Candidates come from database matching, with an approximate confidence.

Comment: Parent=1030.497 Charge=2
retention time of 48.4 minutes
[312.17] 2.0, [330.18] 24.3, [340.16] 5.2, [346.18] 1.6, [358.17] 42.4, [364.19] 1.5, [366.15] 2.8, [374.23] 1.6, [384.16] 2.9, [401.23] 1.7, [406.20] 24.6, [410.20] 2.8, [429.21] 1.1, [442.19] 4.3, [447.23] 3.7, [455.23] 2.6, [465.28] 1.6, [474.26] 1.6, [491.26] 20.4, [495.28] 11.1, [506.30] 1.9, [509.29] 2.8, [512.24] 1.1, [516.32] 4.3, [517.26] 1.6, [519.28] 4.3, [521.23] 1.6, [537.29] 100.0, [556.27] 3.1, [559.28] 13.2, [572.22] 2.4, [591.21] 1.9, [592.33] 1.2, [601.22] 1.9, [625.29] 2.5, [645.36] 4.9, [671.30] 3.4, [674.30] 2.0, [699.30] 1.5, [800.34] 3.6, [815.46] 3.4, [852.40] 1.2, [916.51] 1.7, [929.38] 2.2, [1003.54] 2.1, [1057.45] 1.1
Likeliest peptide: SGGGVPTDEEQSTGLEREVL (confidence 0.99)
Chemical formula: C84H138N24O36
Calculated monoisotopic mass: 2058.9706 Da
Intensity explained: 32%
Bonds covered: 11 of 19
Source protein: Cytochrome c oxidase subunit 5B, mitochondrial (Cadr_000029869, A0A5N4CDV7)
Precursor neutral mass: 2058.979 Da
Order not shown by the fragments: S1-V5, G14-L15, R17-L20
Explained peaks: 330.18 = a5, 340.16 = b5-H2O, 358.17 = b5, 455.23 = b6, 516.32 = y4, 556.27 = b7, 572.22 = internal-PTDEE, 645.36 = y5, 671.30 = b8, 800.34 = b9, 815.46 = y7, 916.51 = y8, 929.38 = b10, 1003.54 = y9, 1057.45 = b11

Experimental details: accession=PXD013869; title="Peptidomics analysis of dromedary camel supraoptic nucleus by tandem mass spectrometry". The biological material was derived from Camelus dromedarius. Was there a digestion step? No, the peptides were measured without protease treatment. Data acquired on impact HD.